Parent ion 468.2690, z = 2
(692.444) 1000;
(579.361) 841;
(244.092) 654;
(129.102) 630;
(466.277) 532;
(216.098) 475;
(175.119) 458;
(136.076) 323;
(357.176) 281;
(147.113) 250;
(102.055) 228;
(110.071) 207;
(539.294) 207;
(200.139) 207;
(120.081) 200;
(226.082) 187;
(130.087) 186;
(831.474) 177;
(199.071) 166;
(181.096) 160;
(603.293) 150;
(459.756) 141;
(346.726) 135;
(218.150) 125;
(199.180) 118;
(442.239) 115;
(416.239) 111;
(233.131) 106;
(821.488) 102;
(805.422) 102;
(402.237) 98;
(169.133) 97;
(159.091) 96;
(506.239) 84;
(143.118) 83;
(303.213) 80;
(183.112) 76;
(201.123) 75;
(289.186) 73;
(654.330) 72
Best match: [+27.9949]-GASLIYRK, 45% / [+27.9949]-GASLLYRK, 45% / another sequence or form, 10%
I/L variants: identical fragment masses.
Observed mass: 934.523 Da
Interpreted peaks (best match):
147.113 y1
303.213 y2
466.277 y3
579.361 y4
692.444 y5
346.726 y5(2+)
244.092 b3
357.176 b4
129.102 y1-H2O
130.087 y1-NH3
226.082 b3-H2O
216.098 a3
459.756 prec-NH3(2+)
183.112 internal SL-H2O
201.123 internal SL
136.076 Imm-Y

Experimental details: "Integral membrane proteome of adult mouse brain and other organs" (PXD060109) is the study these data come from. The specimen is from Mus musculus. Sample details: genotype: wild type; material: intestine; extract: integral membrane fraction (carbonate-extracted); time: adult. Cleavage enzyme: trypsin.